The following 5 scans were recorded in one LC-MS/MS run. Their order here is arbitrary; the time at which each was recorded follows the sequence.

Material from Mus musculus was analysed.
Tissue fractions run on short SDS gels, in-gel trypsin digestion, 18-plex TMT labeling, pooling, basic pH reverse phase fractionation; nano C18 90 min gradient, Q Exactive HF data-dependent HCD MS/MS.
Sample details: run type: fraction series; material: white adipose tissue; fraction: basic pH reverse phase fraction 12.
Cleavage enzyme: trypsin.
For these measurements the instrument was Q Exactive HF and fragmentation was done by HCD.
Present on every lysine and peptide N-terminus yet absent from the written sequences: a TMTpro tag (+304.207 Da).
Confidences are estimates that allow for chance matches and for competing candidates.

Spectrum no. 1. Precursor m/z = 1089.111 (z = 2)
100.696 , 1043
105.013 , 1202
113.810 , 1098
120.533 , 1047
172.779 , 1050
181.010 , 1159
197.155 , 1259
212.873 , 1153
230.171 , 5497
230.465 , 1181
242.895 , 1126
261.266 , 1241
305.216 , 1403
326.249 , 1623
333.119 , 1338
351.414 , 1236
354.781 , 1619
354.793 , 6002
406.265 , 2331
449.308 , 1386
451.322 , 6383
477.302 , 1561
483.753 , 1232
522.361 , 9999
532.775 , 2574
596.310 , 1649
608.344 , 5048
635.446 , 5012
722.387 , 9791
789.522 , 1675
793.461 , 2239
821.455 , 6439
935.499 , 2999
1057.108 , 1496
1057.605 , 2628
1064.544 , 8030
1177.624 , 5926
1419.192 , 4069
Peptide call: TAMNVNEIFM[Oxidation]AIAK
Assignment confidence: 0.99
Explained peaks:
100.696 , 1043 none
105.013 , 1202 none
113.810 , 1098 none
120.533 , 1047 none
172.779 , 1050 none
181.010 , 1159 none
197.155 , 1259 none
212.873 , 1153 none
230.171 , 5497 none
230.465 , 1181 none
242.895 , 1126 none
261.266 , 1241 none
305.216 , 1403 intact tag
326.249 , 1623 none
333.119 , 1338 none
351.414 , 1236 none
354.781 , 1619 none
354.793 , 6002 none
406.265 , 2331 b1
449.308 , 1386 a2
451.322 , 6383 y1
477.302 , 1561 b2
483.753 , 1232 none
522.361 , 9999 y2
532.775 , 2574 none
596.310 , 1649 none
608.344 , 5048 b3
635.446 , 5012 y3
722.387 , 9791 b4
789.522 , 1675 y5-CH4SO
793.461 , 2239 a5
821.455 , 6439 b5
935.499 , 2999 b6
1057.108 , 1496 prec-CH4SO++
1057.605 , 2628 prec-CH4SO++ isotope
1064.544 , 8030 b7
1177.624 , 5926 b8
1419.192 , 4069 none
Elution time: 79.5 minutes

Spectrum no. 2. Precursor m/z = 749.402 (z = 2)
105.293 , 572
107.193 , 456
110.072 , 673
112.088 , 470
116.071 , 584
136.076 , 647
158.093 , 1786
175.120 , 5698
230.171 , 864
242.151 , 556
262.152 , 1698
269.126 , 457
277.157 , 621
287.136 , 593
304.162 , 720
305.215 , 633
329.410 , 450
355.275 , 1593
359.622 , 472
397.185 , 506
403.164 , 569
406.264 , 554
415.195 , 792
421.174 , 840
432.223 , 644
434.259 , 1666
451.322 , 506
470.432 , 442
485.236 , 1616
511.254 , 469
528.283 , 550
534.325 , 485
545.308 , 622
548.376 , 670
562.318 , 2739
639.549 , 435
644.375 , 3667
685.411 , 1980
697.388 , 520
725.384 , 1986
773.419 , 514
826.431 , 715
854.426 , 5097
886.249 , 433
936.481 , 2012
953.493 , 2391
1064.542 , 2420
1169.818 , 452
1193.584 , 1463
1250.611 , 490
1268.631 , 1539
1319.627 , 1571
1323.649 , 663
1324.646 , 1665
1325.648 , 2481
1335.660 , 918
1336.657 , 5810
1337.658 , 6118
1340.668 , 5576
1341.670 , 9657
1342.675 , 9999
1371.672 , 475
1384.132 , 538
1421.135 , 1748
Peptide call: EQYEVLQER
Assignment confidence: 0.99
Explained peaks:
105.293 , 572 none
107.193 , 456 none
110.072 , 673 none
112.088 , 470 imm. R-NH3
116.071 , 584 none
136.076 , 647 imm. Y
158.093 , 1786 y1-NH3
175.120 , 5698 y1
230.171 , 864 none
242.151 , 556 none
262.152 , 1698 none
269.126 , 457 none
277.157 , 621 none
287.136 , 593 y2-NH3
304.162 , 720 y2
305.215 , 633 intact tag
329.410 , 450 none
355.275 , 1593 none
359.622 , 472 none
397.185 , 506 none
403.164 , 569 internal QYE-H2O
406.264 , 554 a1
415.195 , 792 y3-NH3
421.174 , 840 internal QYE
432.223 , 644 y3
434.259 , 1666 b1
451.322 , 506 none
470.432 , 442 none
485.236 , 1616 none
511.254 , 469 none
528.283 , 550 y4-NH3
534.325 , 485 a2
545.308 , 622 y4
548.376 , 670 none
562.318 , 2739 b2
639.549 , 435 none
644.375 , 3667 y5
685.411 , 1980 none
697.388 , 520 a3
725.384 , 1986 b3
773.419 , 514 y6
826.431 , 715 a4
854.426 , 5097 b4
886.249 , 433 none
936.481 , 2012 y7
953.493 , 2391 b5
1064.542 , 2420 y8
1169.818 , 452 none
1193.584 , 1463 none
1250.611 , 490 none
1268.631 , 1539 none
1319.627 , 1571 none
1323.649 , 663 none
1324.646 , 1665 none
1325.648 , 2481 none
1335.660 , 918 none
1336.657 , 5810 none
1337.658 , 6118 none
1340.668 , 5576 none
1341.670 , 9657 none
1342.675 , 9999 none
1371.672 , 475 none
1384.132 , 538 none
1421.135 , 1748 none
Elution time: 22.7 minutes

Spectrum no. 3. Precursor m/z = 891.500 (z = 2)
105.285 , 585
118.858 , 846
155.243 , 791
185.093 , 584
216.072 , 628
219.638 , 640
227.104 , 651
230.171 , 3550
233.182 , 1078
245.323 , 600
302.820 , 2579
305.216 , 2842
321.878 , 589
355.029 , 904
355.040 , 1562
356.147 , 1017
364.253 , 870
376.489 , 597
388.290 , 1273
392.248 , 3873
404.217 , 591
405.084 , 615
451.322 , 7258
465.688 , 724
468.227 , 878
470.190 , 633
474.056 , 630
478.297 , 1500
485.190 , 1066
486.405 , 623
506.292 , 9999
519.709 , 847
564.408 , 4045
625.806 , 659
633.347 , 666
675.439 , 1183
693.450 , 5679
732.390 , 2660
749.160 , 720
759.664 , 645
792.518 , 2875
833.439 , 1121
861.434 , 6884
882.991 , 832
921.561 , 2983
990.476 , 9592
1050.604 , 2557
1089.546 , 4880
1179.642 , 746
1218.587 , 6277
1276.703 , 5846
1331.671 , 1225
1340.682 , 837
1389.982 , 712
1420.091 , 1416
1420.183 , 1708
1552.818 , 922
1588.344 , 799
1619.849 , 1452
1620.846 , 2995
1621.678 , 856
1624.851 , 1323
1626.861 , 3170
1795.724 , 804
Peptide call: SNPEEEVELK
Assignment confidence: 0.99
Explained peaks:
105.285 , 585 none
118.858 , 846 none
155.243 , 791 none
185.093 , 584 none
216.072 , 628 none
219.638 , 640 none
227.104 , 651 internal PE
230.171 , 3550 none
233.182 , 1078 none
245.323 , 600 none
302.820 , 2579 none
305.216 , 2842 intact tag
321.878 , 589 none
355.029 , 904 none
355.040 , 1562 none
356.147 , 1017 internal PEE
364.253 , 870 a1
376.489 , 597 none
388.290 , 1273 none
392.248 , 3873 b1
404.217 , 591 none
405.084 , 615 none
451.322 , 7258 y1
465.688 , 724 none
468.227 , 878 none
470.190 , 633 internal NPEE
474.056 , 630 none
478.297 , 1500 a2
485.190 , 1066 internal PEEE
486.405 , 623 none
506.292 , 9999 b2
519.709 , 847 none
564.408 , 4045 y2
625.806 , 659 none
633.347 , 666 none
675.439 , 1183 y3-H2O
693.450 , 5679 y3
732.390 , 2660 b4
749.160 , 720 none
759.664 , 645 none
792.518 , 2875 y4
833.439 , 1121 a5
861.434 , 6884 b5
882.991 , 832 prec-NH3++
921.561 , 2983 y5
990.476 , 9592 b6
1050.604 , 2557 y6
1089.546 , 4880 b7
1179.642 , 746 y7
1218.587 , 6277 b8
1276.703 , 5846 y8
1331.671 , 1225 b9
1340.682 , 837 none
1389.982 , 712 none
1420.091 , 1416 none
1420.183 , 1708 none
1552.818 , 922 none
1588.344 , 799 none
1619.849 , 1452 none
1620.846 , 2995 none
1621.678 , 856 none
1624.851 , 1323 none
1626.861 , 3170 none
1795.724 , 804 none
Elution time: 31.0 minutes

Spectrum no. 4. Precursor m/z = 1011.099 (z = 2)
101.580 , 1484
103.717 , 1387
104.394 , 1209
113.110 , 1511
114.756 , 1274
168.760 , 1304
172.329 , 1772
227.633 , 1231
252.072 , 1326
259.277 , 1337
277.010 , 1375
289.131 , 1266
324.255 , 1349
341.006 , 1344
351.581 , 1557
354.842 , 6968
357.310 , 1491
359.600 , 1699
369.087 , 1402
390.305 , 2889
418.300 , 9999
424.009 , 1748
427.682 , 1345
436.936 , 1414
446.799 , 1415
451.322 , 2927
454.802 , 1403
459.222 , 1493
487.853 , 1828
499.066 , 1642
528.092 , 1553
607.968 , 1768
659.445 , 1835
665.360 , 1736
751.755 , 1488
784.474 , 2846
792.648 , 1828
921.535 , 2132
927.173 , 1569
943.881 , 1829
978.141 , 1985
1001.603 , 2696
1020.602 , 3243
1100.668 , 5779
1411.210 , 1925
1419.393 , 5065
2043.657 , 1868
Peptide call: IIQNLDVHFWK
Assignment confidence: 0.99
Explained peaks:
101.580 , 1484 none
103.717 , 1387 none
104.394 , 1209 none
113.110 , 1511 none
114.756 , 1274 none
168.760 , 1304 none
172.329 , 1772 none
227.633 , 1231 none
252.072 , 1326 none
259.277 , 1337 none
277.010 , 1375 none
289.131 , 1266 none
324.255 , 1349 none
341.006 , 1344 none
351.581 , 1557 none
354.842 , 6968 none
357.310 , 1491 none
359.600 , 1699 none
369.087 , 1402 none
390.305 , 2889 a1
418.300 , 9999 b1
424.009 , 1748 none
427.682 , 1345 none
436.936 , 1414 none
446.799 , 1415 none
451.322 , 2927 y1
454.802 , 1403 none
459.222 , 1493 none
487.853 , 1828 none
499.066 , 1642 none
528.092 , 1553 none
607.968 , 1768 none
659.445 , 1835 b3
665.360 , 1736 none
751.755 , 1488 none
784.474 , 2846 y3
792.648 , 1828 none
921.535 , 2132 y4
927.173 , 1569 none
943.881 , 1829 none
978.141 , 1985 none
1001.603 , 2696 b6
1020.602 , 3243 y5
1100.668 , 5779 b7
1411.210 , 1925 none
1419.393 , 5065 none
2043.657 , 1868 none
Elution time: 64.9 minutes

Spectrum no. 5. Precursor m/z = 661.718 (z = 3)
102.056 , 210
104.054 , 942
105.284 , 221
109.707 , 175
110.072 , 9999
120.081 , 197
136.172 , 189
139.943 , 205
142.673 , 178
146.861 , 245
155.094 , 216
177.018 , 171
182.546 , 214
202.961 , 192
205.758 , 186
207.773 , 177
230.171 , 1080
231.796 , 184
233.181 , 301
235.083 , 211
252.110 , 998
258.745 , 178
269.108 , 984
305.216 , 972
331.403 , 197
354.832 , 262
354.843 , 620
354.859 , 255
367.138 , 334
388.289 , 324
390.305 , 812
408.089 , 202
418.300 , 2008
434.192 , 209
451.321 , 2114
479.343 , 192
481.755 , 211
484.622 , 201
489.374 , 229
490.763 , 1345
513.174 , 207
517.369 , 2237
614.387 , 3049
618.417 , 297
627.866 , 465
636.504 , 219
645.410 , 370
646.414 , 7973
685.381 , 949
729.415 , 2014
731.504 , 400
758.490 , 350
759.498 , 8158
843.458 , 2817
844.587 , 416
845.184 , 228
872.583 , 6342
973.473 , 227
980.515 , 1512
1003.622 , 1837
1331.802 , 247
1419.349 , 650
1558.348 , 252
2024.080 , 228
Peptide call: LVELLMHNDYK
Assignment confidence: 0.99
Explained peaks:
102.056 , 210 imm. E
104.054 , 942 imm. M
105.284 , 221 none
109.707 , 175 none
110.072 , 9999 imm. H
120.081 , 197 none
136.172 , 189 none
139.943 , 205 none
142.673 , 178 none
146.861 , 245 none
155.094 , 216 none
177.018 , 171 none
182.546 , 214 none
202.961 , 192 none
205.758 , 186 none
207.773 , 177 none
230.171 , 1080 none
231.796 , 184 none
233.181 , 301 none
235.083 , 211 none
252.110 , 998 internal HN
258.745 , 178 none
269.108 , 984 internal MH
305.216 , 972 intact tag
331.403 , 197 none
354.832 , 262 none
354.843 , 620 none
354.859 , 255 none
367.138 , 334 internal HND
388.289 , 324 none
390.305 , 812 a1
408.089 , 202 none
418.300 , 2008 b1
434.192 , 209 none
451.321 , 2114 y1
479.343 , 192 none
481.755 , 211 y5-H2O++
484.622 , 201 none
489.374 , 229 a2
490.763 , 1345 y5++
513.174 , 207 none
517.369 , 2237 b2
614.387 , 3049 y2
618.417 , 297 a3
627.866 , 465 b8++
636.504 , 219 none
645.410 , 370 none
646.414 , 7973 b3
685.381 , 949 b9++
729.415 , 2014 y3
731.504 , 400 a4
758.490 , 350 none
759.498 , 8158 b4
843.458 , 2817 y4
844.587 , 416 a5
845.184 , 228 none
872.583 , 6342 b5
973.473 , 227 none
980.515 , 1512 y5
1003.622 , 1837 b6
1331.802 , 247 none
1419.349 , 650 none
1558.348 , 252 none
2024.080 , 228 none
Elution time: 64.5 minutes